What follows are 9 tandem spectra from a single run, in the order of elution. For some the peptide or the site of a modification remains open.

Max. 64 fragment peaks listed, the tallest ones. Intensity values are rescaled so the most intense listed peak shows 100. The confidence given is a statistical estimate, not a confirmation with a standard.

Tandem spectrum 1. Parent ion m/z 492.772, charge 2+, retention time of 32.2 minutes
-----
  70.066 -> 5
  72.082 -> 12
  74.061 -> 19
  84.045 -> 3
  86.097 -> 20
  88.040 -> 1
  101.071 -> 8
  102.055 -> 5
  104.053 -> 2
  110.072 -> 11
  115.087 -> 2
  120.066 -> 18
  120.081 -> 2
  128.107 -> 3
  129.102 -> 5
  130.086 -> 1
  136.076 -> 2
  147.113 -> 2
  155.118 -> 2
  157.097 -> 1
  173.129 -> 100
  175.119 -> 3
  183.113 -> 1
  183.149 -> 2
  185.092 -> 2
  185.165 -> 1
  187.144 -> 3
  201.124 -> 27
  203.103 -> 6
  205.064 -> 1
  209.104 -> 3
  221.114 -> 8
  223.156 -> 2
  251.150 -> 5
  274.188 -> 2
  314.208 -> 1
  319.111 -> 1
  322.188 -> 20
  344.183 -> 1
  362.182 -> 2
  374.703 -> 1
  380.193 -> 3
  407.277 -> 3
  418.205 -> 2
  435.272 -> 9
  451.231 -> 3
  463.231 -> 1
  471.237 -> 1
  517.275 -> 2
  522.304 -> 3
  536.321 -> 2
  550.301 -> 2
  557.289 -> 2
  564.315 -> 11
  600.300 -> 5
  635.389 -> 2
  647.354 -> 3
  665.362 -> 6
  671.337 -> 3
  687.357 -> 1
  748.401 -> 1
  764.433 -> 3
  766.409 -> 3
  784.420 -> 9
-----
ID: TVLAHLETT
How sure: 0.99
Calculated monoisotopic mass: 983.5288 Da
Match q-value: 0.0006
Measured neutral mass: 983.529 Da
Peptide ends: one end was not made by the enzyme
Assignments: 72.082 -> immonium V, 74.061 -> a1, 84.045 -> immonium E-H2O, 86.097 -> immonium L/I, 102.055 -> y1-H2O, 110.072 -> immonium H, 120.066 -> y1, 173.129 -> a2, 183.113 -> b2-H2O, 201.124 -> b2, 203.103 -> y2-H2O, 209.104 -> int AH, 221.114 -> y2, 223.156 -> int HL-CO, 251.150 -> int HL, 314.208 -> b3, 322.188 -> int LAH, 344.183 -> int LET, 362.182 -> int HLE-H2O, 380.193 -> int HLE, 435.272 -> int LAHL, 451.231 -> int AHLE, 522.304 -> b5, 600.300 -> y5, 635.389 -> b6, 671.337 -> y6, 764.433 -> b7, 766.409 -> y7-H2O, 784.420 -> y7

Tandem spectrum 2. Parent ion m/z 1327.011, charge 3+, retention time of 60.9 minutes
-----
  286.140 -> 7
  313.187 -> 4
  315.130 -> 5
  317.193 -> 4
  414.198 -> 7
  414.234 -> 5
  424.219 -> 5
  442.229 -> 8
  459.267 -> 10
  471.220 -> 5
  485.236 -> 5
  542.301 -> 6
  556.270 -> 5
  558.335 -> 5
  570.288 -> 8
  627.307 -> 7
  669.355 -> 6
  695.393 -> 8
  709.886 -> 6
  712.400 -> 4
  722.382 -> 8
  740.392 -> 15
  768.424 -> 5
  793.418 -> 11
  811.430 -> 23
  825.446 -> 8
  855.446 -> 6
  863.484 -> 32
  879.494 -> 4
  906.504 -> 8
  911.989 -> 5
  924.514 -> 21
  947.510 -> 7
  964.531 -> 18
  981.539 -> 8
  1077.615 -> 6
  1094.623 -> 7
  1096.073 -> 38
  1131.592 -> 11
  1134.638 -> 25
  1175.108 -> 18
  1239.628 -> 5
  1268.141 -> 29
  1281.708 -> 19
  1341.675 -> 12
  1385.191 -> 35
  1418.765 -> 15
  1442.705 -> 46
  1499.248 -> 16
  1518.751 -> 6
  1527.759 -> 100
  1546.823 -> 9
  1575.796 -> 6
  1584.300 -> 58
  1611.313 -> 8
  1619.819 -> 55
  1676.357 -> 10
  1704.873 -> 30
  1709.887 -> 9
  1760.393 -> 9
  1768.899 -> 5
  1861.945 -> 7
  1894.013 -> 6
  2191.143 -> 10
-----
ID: GVVGEQGLALGIDSFGESAPAEALYQHFGLTPAHVAAAAR as its M+1 isotope
How sure: 0.99
Calculated monoisotopic mass: 3977.0072 Da
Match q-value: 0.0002
Measured neutral mass: 3978.011 Da (M+1 peak)
Assignments: 286.140 -> int VGE, 313.187 -> b4, 315.130 -> int GEQ, 317.193 -> y3, 414.198 -> int VGEQ, 414.234 -> a5, 424.219 -> b5-H2O, 442.229 -> b5, 459.267 -> y5, 558.335 -> y6, 570.288 -> b6, 627.307 -> b7, 695.393 -> y7, 709.886 -> y14^2+, 712.400 -> a8, 722.382 -> b8-H2O, 740.392 -> b8, 793.418 -> b9-H2O, 811.430 -> b9, 855.446 -> y16^2+, 863.484 -> y9, 906.504 -> b10-H2O, 911.989 -> y17^2+, 924.514 -> b10, 947.510 -> y18^2+, 964.531 -> y10, 981.539 -> b11, 1077.615 -> y11, 1094.623 -> b12, 1096.073 -> y21^2+, 1131.592 -> y22^2+, 1134.638 -> y12, 1175.108 -> y23^2+, 1239.628 -> y24^2+, 1268.141 -> y25^2+, 1281.708 -> y13, 1341.675 -> y26^2+, 1385.191 -> y27^2+, 1418.765 -> y14, 1442.705 -> y28^2+, 1499.248 -> y29^2+, 1518.751 -> y30-H2O^2+, 1527.759 -> y30^2+, 1546.823 -> y15, 1575.796 -> y31-NH3^2+, 1584.300 -> y31^2+, 1611.313 -> y32-NH3^2+, 1619.819 -> y32^2+, 1676.357 -> y33^2+, 1704.873 -> y34^2+, 1709.887 -> y16, 1760.393 -> b35^2+, 1768.899 -> y35^2+, 1861.945 -> y37^2+, 1894.013 -> y18, 2191.143 -> y21

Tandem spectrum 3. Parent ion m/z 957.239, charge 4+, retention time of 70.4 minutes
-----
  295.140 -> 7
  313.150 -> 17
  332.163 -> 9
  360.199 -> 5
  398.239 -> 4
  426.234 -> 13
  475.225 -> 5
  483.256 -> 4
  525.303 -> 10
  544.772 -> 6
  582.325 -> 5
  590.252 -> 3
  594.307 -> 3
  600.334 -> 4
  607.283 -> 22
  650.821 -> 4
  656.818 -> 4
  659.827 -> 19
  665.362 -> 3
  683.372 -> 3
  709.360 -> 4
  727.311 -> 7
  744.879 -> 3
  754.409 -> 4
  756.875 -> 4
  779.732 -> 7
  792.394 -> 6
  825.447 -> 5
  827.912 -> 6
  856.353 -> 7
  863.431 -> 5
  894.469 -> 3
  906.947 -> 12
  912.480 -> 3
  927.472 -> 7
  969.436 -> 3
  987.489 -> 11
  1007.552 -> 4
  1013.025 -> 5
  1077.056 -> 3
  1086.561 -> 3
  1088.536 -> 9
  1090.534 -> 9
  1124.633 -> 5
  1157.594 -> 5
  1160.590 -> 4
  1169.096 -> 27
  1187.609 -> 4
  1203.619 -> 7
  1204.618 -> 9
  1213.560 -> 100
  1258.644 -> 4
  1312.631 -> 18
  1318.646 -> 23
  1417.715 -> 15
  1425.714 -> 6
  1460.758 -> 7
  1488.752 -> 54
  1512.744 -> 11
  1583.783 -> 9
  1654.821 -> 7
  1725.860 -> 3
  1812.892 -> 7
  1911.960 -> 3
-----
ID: MVTPDRVQYIDVAPSQIVSAAASLVPFLEHDDANR as its M+1 isotope
How sure: 0.99
Calculated monoisotopic mass: 3823.9203 Da
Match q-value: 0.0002
Measured neutral mass: 3824.927 Da (M+1 peak)
Assignments: 295.140 -> int PSQ-H2O, 313.150 -> int PSQ, 332.163 -> b3, 360.199 -> y3, 426.234 -> int PSQI, 475.225 -> y4, 525.303 -> int PSQIV, 590.252 -> y5, 607.283 -> y10^2+, 650.821 -> b11-H2O^2+, 656.818 -> y11^2+, 659.827 -> b11^2+, 709.360 -> b12^2+, 727.311 -> y6, 744.879 -> b13^2+, 756.875 -> y13^2+, 779.732 -> y22^3+, 792.394 -> y14^2+, 827.912 -> y15^2+, 856.353 -> y7, 863.431 -> y16^2+, 906.947 -> y17^2+, 912.480 -> y26^3+, 927.472 -> b8, 969.436 -> y8, 1013.025 -> y19^2+, 1077.056 -> y20^2+, 1090.534 -> b9, 1160.590 -> y22-NH3^2+, 1169.096 -> y22^2+, 1203.619 -> b10, 1204.618 -> y23^2+, 1213.560 -> y10, 1312.631 -> y11, 1318.646 -> b11, 1417.715 -> b12, 1425.714 -> y12, 1460.758 -> a13, 1488.752 -> b13, 1512.744 -> y13, 1583.783 -> y14, 1654.821 -> y15, 1725.860 -> y16, 1812.892 -> y17, 1911.960 -> y18

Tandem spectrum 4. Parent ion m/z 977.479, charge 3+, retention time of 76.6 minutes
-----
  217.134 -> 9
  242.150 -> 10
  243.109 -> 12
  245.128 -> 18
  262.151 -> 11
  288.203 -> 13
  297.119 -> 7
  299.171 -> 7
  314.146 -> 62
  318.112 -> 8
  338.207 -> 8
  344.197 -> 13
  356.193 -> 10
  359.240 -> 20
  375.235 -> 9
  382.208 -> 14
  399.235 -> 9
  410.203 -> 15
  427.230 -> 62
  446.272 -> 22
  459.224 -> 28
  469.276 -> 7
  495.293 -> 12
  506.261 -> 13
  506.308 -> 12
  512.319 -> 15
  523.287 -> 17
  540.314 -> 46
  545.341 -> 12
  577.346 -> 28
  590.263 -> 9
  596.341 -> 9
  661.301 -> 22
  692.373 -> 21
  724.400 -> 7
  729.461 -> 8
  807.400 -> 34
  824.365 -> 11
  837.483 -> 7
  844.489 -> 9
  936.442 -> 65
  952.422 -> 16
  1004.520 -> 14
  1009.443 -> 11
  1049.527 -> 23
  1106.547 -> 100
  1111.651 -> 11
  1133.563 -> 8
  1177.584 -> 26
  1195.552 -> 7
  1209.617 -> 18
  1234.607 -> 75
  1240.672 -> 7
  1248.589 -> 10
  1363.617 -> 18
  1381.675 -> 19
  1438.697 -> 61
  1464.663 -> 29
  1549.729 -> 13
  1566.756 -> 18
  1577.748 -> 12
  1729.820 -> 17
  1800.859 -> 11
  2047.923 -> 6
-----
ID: ANQLLPFVDMAYQGFGAGLEDDAFAIR as its M+1 isotope
How sure: 0.99
Calculated monoisotopic mass: 2928.4116 Da
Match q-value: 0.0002
Measured neutral mass: 2929.415 Da (M+1 peak)
Assignments: 217.134 -> int PF-CO, 242.150 -> int QL, 243.109 -> int NQ, 245.128 -> int PF, 288.203 -> y2, 297.119 -> b3-NH3, 299.171 -> int GAGL, 314.146 -> b3, 318.112 -> int DMA, 344.197 -> int PFV, 356.193 -> int NQL, 359.240 -> y3, 399.235 -> a4, 410.203 -> b4-NH3, 427.230 -> b4, 459.224 -> int PFVD, 469.276 -> int NQLL, 506.308 -> y4, 512.319 -> a5, 523.287 -> b5-NH3, 540.314 -> b5, 577.346 -> y5, 590.263 -> int PFVDM, 661.301 -> int PFVDMA, 692.373 -> y6, 807.400 -> y7, 936.442 -> y8, 1049.527 -> y9, 1106.547 -> y10, 1177.584 -> y11, 1195.552 -> y22^2+, 1234.607 -> y12, 1381.675 -> y13, 1438.697 -> y14, 1549.729 -> y15-NH3, 1566.756 -> y15, 1729.820 -> y16, 1800.859 -> y17

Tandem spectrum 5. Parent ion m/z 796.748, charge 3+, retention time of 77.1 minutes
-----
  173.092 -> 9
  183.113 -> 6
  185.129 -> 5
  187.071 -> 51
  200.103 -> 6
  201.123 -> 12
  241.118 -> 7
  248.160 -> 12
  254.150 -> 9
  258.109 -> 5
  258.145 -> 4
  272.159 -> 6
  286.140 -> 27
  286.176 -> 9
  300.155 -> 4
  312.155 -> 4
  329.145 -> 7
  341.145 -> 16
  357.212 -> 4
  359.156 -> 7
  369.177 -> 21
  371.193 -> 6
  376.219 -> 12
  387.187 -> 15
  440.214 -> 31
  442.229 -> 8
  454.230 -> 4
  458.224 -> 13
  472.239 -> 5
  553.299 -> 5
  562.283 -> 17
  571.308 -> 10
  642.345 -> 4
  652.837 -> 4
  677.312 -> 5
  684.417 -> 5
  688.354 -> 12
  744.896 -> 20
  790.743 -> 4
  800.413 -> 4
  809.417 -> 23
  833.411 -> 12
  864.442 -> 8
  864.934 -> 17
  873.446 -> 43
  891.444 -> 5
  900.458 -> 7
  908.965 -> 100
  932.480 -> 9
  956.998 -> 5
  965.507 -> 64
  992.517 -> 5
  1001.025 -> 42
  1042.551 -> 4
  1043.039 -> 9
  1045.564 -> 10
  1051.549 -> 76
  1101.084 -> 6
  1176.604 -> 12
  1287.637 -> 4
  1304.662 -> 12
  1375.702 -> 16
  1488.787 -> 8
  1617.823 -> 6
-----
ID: DAVTALAQELAQMIVRDGEGATK as its M+1 isotope
How sure: 0.99
Calculated monoisotopic mass: 2386.2162 Da
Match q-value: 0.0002
Measured neutral mass: 2387.222 Da (M+1 peak)
Assignments: 173.092 -> int TA, 183.113 -> int VT-H2O, 185.129 -> int AL, 187.071 -> b2, 200.103 -> int AQ, 201.123 -> int VT, 248.160 -> y2, 254.150 -> int AVT-H2O, 258.109 -> int QE, 258.145 -> a3, 272.159 -> int AVT, 286.140 -> b3, 286.176 -> int TAL, 329.145 -> int AQE, 357.212 -> int TALA, 359.156 -> int EGAT, 369.177 -> b4-H2O, 371.193 -> int QEL, 376.219 -> y4, 387.187 -> b4, 440.214 -> b5-H2O, 442.229 -> int LAQE, 458.224 -> b5, 553.299 -> b6-H2O, 562.283 -> y6, 571.308 -> b6, 642.345 -> b7, 652.837 -> y12^2+, 677.312 -> y7, 688.354 -> y13^2+, 744.896 -> y14^2+, 790.743 -> precursor-NH3^3+, 800.413 -> y15-H2O^2+, 809.417 -> y15^2+, 833.411 -> y8, 864.442 -> y16-H2O^2+, 864.934 -> y16-NH3^2+, 873.446 -> y16^2+, 900.458 -> y17-NH3^2+, 908.965 -> y17^2+, 932.480 -> y9, 956.998 -> y18-NH3^2+, 965.507 -> y18^2+, 992.517 -> y19-NH3^2+, 1001.025 -> y19^2+, 1042.551 -> y20-H2O^2+, 1043.039 -> y20-NH3^2+, 1045.564 -> y10, 1051.549 -> y20^2+, 1101.084 -> y21^2+, 1176.604 -> y11, 1287.637 -> y12-NH3, 1304.662 -> y12, 1375.702 -> y13, 1488.787 -> y14, 1617.823 -> y15

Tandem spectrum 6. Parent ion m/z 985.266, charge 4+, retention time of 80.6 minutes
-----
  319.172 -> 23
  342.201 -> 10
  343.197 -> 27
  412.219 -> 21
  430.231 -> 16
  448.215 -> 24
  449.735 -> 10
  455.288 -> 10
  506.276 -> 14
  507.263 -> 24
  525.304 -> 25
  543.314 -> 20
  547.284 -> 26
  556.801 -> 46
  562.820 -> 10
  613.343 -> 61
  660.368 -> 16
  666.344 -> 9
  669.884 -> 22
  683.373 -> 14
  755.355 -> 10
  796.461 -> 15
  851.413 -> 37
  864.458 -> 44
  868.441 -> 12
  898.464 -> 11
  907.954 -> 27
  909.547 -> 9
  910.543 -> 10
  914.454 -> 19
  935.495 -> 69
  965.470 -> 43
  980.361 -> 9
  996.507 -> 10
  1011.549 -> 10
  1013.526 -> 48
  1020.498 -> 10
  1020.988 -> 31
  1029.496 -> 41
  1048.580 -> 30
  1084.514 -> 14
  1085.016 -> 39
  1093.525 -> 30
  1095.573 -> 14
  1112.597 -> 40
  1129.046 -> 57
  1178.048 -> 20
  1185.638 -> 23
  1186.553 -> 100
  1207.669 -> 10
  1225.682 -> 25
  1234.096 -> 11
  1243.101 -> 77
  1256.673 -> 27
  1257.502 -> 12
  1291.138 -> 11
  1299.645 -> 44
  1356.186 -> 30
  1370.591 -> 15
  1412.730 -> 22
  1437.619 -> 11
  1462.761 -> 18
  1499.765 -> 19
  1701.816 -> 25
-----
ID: TLQSIADANVVILLLDAQQDISDQDAHIAGFIVESGR as its M+2 isotope
How sure: 0.99
Calculated monoisotopic mass: 3935.0276 Da
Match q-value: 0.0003
Measured neutral mass: 3937.035 Da (M+2 peak)
Assignments: 319.172 -> y3, 342.201 -> int LLD, 343.197 -> b3, 412.219 -> b4-H2O, 430.231 -> b4, 448.215 -> y4, 455.288 -> int LLLD, 525.304 -> b5-H2O, 543.314 -> b5, 547.284 -> y5, 660.368 -> y6, 851.413 -> y16^2+, 864.458 -> y8, 907.954 -> y17^2+, 914.454 -> b9, 935.495 -> y9, 965.470 -> y18^2+, 996.507 -> b10-NH3, 1013.526 -> b10, 1020.498 -> y19-H2O^2+, 1020.988 -> y19-NH3^2+, 1029.496 -> y19^2+, 1048.580 -> y10, 1084.514 -> y20-H2O^2+, 1085.016 -> y20-NH3^2+, 1093.525 -> y20^2+, 1095.573 -> b11-NH3, 1112.597 -> b11, 1129.046 -> y21^2+, 1178.048 -> y22-NH3^2+, 1185.638 -> y11, 1186.553 -> y22^2+, 1207.669 -> b12-H2O, 1225.682 -> b12, 1234.096 -> y23-H2O^2+, 1243.101 -> y23^2+, 1256.673 -> y12, 1291.138 -> y24-NH3^2+, 1299.645 -> y24^2+, 1356.186 -> y25^2+, 1412.730 -> y26^2+, 1499.765 -> y14, 1701.816 -> y16

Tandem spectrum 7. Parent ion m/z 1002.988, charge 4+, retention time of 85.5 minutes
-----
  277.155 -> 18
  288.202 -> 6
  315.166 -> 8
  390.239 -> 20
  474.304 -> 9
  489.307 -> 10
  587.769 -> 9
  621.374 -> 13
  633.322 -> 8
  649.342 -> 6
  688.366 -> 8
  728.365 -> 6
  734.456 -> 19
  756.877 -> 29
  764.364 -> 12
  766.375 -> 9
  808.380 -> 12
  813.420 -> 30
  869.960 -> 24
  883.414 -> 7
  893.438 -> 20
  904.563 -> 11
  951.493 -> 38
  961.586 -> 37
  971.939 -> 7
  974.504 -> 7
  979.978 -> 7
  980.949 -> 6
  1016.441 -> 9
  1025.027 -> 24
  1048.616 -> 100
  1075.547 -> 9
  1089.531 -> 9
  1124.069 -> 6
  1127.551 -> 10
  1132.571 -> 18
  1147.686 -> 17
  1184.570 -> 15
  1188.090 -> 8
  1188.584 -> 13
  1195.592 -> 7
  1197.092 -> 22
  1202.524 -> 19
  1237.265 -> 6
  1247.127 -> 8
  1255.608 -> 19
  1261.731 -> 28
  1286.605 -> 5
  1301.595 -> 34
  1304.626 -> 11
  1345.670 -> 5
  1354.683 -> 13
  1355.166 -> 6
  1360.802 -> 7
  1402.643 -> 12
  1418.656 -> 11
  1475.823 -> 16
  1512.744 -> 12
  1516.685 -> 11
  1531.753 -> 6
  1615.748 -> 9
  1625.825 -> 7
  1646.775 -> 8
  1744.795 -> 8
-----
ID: DALNEAMRDWVTNVENTFYIIGTVAGPHPYPMMVR as its M+1 isotope
How sure: 0.99
Calculated monoisotopic mass: 4006.9168 Da
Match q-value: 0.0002
Measured neutral mass: 4007.923 Da (M+1 peak)
Assignments: 277.155 -> int YI, 315.166 -> int VTN, 390.239 -> int YII, 633.322 -> y5, 728.365 -> y13^2+, 756.877 -> y14^2+, 808.380 -> b14^2+, 813.420 -> y15^2+, 869.960 -> y16^2+, 883.414 -> b8-H2O, 893.438 -> y7, 951.493 -> y17^2+, 971.939 -> b17-NH3^2+, 1016.441 -> b9, 1025.027 -> y18^2+, 1075.547 -> y19^2+, 1127.551 -> y9, 1132.571 -> y20^2+, 1184.570 -> y10, 1188.090 -> y21-H2O^2+, 1188.584 -> y21-NH3^2+, 1197.092 -> y21^2+, 1202.524 -> b10, 1255.608 -> y11, 1301.595 -> b11, 1345.670 -> y24-NH3^2+, 1354.683 -> y12, 1402.643 -> b12, 1512.744 -> y14, 1516.685 -> b13, 1615.748 -> b14, 1625.825 -> y15, 1744.795 -> b15

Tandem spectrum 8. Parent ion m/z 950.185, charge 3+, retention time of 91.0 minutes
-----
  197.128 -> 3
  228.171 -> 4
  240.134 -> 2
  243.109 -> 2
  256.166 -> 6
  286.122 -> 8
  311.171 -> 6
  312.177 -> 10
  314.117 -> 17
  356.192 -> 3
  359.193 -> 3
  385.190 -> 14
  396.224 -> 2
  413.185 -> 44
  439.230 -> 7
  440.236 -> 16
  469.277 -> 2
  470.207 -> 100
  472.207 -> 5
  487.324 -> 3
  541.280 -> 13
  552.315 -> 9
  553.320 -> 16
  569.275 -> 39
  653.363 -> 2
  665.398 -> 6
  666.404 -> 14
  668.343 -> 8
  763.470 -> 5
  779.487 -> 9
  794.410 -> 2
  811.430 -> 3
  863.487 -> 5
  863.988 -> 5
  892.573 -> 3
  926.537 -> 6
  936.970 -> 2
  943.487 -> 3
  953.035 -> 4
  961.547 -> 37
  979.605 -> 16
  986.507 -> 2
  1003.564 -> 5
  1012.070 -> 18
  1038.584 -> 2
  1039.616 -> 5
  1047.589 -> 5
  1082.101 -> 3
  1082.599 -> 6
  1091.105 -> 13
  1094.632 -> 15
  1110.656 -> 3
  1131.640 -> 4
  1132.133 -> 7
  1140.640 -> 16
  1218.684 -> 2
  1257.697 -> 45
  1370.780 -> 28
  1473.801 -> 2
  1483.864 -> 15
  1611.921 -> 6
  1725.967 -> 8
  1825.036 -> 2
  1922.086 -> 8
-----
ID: C(pyrocam)GIVGVVSATPVNQLIYDSLLLLQHR
How sure: 0.70
Measured neutral mass: 2847.533 Da
Assignments: 197.128 -> int PV, 243.109 -> int NQ, 256.166 -> int VGV, 286.122 -> a3, 311.171 -> int PVN, 312.177 -> y2, 314.117 -> b3, 356.192 -> int NQL, 359.193 -> int VSAT, 385.190 -> a4, 413.185 -> b4, 439.230 -> int PVNQ, 440.236 -> y3, 469.277 -> int NQLI, 470.207 -> b5, 541.280 -> a6, 552.315 -> int PVNQL, 553.320 -> y4, 569.275 -> b6, 665.398 -> int PVNQLI, 666.404 -> y5, 668.343 -> b7, 779.487 -> y6, 863.487 -> y14^2+, 863.988 -> y14^2+ isotope, 892.573 -> y7, 953.035 -> y16-NH3^2+, 961.547 -> y16^2+, 979.605 -> y8, 1003.564 -> y17-NH3^2+, 1012.070 -> y17^2+, 1038.584 -> y18-H2O^2+, 1047.589 -> y18^2+, 1082.101 -> y19-H2O^2+, 1082.599 -> y19-NH3^2+, 1091.105 -> y19^2+, 1094.632 -> y9, 1131.640 -> y20-H2O^2+, 1132.133 -> y20-NH3^2+, 1140.640 -> y20^2+, 1218.684 -> y22^2+, 1257.697 -> y10, 1370.780 -> y11, 1483.864 -> y12, 1611.921 -> y13, 1725.967 -> y14, 1825.036 -> y15, 1922.086 -> y16

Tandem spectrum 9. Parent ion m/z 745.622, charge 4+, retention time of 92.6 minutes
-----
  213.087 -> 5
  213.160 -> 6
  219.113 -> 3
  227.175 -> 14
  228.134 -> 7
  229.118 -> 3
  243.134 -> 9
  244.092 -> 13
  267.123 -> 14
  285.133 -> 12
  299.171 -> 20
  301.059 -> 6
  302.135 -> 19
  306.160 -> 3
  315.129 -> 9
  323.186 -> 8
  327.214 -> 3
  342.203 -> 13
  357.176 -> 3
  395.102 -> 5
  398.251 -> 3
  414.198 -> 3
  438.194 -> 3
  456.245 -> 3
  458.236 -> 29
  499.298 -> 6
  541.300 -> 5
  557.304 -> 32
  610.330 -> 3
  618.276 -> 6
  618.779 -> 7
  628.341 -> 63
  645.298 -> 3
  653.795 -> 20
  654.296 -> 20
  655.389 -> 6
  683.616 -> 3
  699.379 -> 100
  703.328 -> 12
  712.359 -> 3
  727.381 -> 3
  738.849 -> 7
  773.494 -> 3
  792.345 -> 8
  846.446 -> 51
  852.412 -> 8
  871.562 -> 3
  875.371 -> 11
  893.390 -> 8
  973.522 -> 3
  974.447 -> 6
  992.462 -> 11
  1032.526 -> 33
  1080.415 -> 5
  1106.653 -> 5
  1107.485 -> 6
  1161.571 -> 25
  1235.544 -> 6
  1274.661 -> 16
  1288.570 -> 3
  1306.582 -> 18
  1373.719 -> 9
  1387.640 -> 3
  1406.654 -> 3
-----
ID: LLDTSDM(ox)TVDQAVAQVLEWFAAVRPDA as its M+2 isotope
How sure: 0.99
Calculated monoisotopic mass: 2976.4539 Da
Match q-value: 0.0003
Measured neutral mass: 2978.459 Da (M+2 peak)
Assignments: 213.087 -> int PD, 213.160 -> int VL, 219.113 -> int FA, 227.175 -> b2, 228.134 -> int QV, 229.118 -> int LD, 243.134 -> int LE, 244.092 -> int DQ, 299.171 -> int QAV, 302.135 -> y3, 306.160 -> y6-NH3^2+, 315.129 -> int DQA, 327.214 -> int AVR, 342.203 -> b3, 398.251 -> int AAVR, 414.198 -> int VDQA, 458.236 -> y4, 557.304 -> y5, 610.330 -> y6-H2O, 628.341 -> y6, 699.379 -> y7, 792.345 -> b7, 846.446 -> y8, 893.390 -> b8, 974.447 -> b9-H2O, 992.462 -> b9, 1032.526 -> y9, 1107.485 -> b10, 1161.571 -> y10, 1235.544 -> b11, 1274.661 -> y11, 1288.570 -> b12-H2O, 1306.582 -> b12, 1373.719 -> y12, 1387.640 -> b13-H2O

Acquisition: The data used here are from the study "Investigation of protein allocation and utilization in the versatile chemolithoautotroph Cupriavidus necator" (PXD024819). The sample was obtained from Cupriavidus necator H16. The study asks how the chemolithoautotroph Cupriavidus necator H16 allocates its proteome across growth conditions. Cells were grown in chemostats limited by fructose, formate, succinate or ammonium, with the dilution (growth) rate raised stepwise from 0.05 to 0.25 per hour. Steady-state proteomes were quantified label-free and used to constrain a resource balance analysis model. Sample details: strain: H16 (DSM 428); genome: GCA_000009285.2; material: whole cells; setting: chemostat steady state; medium: minimal medium, ammonium limitation (fructose carbon source); dilution rate: 0.25 per hour. The protease used was trypsin. Peptides were fragmented with HCD and the spectra were recorded on Q Exactive HF.